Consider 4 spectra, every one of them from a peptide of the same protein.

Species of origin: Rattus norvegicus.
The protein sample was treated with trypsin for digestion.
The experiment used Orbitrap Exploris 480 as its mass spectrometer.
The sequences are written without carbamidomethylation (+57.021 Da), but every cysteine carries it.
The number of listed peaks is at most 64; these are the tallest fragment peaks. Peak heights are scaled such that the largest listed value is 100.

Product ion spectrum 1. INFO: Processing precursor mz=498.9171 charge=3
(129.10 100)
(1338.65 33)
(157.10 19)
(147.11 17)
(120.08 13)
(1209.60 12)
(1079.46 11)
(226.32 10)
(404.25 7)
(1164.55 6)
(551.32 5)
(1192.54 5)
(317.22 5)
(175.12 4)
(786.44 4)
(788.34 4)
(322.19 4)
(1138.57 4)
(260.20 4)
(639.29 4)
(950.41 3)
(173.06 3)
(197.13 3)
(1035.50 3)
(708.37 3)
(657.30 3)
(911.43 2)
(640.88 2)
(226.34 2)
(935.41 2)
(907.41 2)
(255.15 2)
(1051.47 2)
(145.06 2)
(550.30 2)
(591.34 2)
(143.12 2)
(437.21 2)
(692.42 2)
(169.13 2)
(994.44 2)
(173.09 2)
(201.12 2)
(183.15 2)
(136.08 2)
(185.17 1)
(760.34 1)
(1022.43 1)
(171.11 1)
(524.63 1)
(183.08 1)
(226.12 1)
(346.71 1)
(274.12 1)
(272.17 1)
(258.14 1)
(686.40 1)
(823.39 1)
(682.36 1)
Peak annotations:
- 147.11: y1 +K
- 260.20: y2 +L
- 317.22: y3 +G
- 404.25: y4 +S
- 551.32: y5 +F
- 682.36: y6 +M
- 911.43: y8 +DN
- 1138.57: y10 +AR
- 1209.60: y11 +A
- 1338.65: y12 +E
- 157.10: b2 +GV
- 129.10: a2
- 258.14: a3
- 143.12: internal GL-28
- 145.06: internal SG
- 171.11: internal GL
- 120.08: imm F
Peptide call: GVEAARDNMFSGLK
Match confidence: confident

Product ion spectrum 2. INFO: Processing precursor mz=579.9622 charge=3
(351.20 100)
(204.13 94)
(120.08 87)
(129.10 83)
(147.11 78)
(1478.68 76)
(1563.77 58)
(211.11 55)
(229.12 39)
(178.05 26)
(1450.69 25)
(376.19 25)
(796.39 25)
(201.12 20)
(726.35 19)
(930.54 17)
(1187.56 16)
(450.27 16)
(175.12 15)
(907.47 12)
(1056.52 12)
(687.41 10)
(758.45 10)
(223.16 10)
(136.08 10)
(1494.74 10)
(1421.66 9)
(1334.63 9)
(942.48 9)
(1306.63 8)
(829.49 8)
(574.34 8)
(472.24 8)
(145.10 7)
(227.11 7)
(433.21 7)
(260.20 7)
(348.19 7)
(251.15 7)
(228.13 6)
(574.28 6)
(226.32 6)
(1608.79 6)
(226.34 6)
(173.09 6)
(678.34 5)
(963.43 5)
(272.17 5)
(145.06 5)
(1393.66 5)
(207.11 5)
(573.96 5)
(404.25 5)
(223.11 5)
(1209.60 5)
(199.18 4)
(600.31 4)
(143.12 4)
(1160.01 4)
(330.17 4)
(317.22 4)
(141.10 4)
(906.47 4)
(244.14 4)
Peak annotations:
- 147.11: y1 +K
- 260.20: y2 +L
- 317.22: y3 +G
- 404.25: y4 +S
- 1209.60: y11
- 1494.74: y14 +GVE
- 244.14: b2 +SR
- 600.31: b6
- 942.48: b9 +ARD
- 1056.52: b10 +N
- 1187.56: b11 +M
- 1334.63: b12 +F
- 1421.66: b13 +S
- 1478.68: b14 +G
- 796.39: b15(2+) +L
- 129.10: y1-18
- 227.11: b2-17
- 1306.63: a12
- 1393.66: a13
- 1450.69: a14
- 573.96: parent-18(3+)
- 120.08: imm F
Peptide call: SRGVEAARDNMFSGLK
Match confidence: confident
Apparently also in the isolation window: DITAALAAERK, 2+, precursor 579.83. Ions: b2 229.12, b3 330.17, b5 472.24, y6 687.41, y7 758.45, y8 829.49, y9 930.54

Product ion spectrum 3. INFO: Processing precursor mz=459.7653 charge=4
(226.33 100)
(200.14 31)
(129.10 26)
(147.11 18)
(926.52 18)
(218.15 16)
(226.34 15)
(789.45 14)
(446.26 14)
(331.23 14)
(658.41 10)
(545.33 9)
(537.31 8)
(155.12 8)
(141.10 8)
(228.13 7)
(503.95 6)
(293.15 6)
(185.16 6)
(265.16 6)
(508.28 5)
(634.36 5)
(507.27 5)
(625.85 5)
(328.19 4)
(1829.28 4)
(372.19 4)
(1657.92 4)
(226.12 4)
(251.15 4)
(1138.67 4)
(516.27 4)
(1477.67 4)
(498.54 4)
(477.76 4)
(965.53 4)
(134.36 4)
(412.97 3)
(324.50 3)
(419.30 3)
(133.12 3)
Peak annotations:
- 147.11: y1 +K
- 218.15: y2 +A
- 331.23: y3 +L
- 446.26: y4 +D
- 545.33: y5 +V
- 658.41: y6 +L
- 789.45: y7 +M
- 926.52: y8 +H
- 1138.67: y10 +VL
- 634.36: y11(2+) +E
- 503.95: y13(3+) +NK
- 228.13: b2 +NL
- 129.10: y1-18
- 200.14: a2
- 251.15: internal LH
- 328.19: internal LVD
- 372.19: internal NKE
Peptide call: NLVNKEVLHMLVDLAK
Match confidence: confident

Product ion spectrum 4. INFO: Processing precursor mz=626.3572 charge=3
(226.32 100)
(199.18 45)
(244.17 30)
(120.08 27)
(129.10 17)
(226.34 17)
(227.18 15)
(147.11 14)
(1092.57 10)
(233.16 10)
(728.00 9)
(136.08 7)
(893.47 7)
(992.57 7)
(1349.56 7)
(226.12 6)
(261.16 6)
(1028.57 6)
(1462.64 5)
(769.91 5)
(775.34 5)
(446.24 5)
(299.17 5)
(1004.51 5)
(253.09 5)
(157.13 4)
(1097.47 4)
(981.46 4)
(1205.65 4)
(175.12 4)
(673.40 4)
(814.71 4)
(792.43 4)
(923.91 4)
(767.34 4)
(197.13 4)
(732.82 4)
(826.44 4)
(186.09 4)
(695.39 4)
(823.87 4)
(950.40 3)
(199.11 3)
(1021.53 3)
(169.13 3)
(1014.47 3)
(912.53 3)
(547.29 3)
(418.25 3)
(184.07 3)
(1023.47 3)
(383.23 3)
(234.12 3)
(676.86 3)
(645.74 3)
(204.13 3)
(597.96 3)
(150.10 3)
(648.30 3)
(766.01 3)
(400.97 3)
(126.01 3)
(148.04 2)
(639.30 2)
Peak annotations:
- 147.11: y1 +K
- 204.13: y2 +G
- 792.43: y7
- 893.47: y8 +T
- 1021.53: y9 +Q
- 1092.57: y10 +A
- 1205.65: y11 +L
- 676.86: y12(2+) +F
- 227.18: b2 +IL
- 129.10: y1-18
- 1004.51: y9-17
- 1028.57: y10-64
- 199.18: a2
- 299.17: internal LAN
- 446.24: internal LANF
- 120.08: imm F
Peptide call: ILLANFLAQTEALM(+15.99)KGK
Match confidence: confident

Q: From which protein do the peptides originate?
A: Glucose-6-phosphate isomerase (Gpi, Q6P6V0).

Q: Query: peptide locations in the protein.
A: NLVNKEVLHMLVDLAK (58-73), SRGVEAARDNMFSGLK (74-89), GVEAARDNMFSGLK (76-89), ILLANFLAQTEALMKGK (424-440).

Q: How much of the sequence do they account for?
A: That is 49 of 558 residues, so 9%.